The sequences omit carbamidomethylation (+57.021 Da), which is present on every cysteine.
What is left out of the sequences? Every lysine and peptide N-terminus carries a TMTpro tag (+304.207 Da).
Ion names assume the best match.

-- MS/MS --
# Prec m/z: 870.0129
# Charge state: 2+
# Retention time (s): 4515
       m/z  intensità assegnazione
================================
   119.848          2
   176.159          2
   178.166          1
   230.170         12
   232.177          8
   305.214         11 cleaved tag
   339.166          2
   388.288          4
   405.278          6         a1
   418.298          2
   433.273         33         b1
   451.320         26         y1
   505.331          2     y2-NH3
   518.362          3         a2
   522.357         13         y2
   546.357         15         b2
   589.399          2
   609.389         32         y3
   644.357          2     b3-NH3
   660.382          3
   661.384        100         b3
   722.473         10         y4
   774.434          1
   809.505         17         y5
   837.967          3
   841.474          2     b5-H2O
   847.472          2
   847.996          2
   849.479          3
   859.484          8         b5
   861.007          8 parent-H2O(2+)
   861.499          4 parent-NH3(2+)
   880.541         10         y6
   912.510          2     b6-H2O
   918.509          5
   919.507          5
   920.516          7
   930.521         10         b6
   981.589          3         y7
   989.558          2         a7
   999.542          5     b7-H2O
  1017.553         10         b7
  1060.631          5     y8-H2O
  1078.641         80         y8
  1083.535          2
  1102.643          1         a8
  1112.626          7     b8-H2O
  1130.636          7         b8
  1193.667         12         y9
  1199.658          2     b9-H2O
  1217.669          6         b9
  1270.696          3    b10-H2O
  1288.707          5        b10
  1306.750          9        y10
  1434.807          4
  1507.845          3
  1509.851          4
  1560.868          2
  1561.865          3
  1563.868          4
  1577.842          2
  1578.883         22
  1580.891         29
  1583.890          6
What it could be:
  QLDPTASISAK 99%
Mods: only the fixed ones
Calculated mass: 1738.0122 Da
Precursor mass error: -0.5 ppm
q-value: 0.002
From protein: Non-selective voltage-gated ion channel VDAC2 (VDAC2, P45880)
Residues: 237-247
Organism: Homo sapiens
Peptide ends: one end was not made by the enzyme
Order not shown by the fragments: none

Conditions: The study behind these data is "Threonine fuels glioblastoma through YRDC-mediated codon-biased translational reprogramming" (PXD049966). The material is from Homo sapiens. Conditions of this sample: strain: GSC456; material: glioblastoma stem cells; health: glioblastoma; fraction: 04. The digesting enzyme was trypsin. MS/MS on Orbitrap Fusion Lumos, fragmentation by HCD.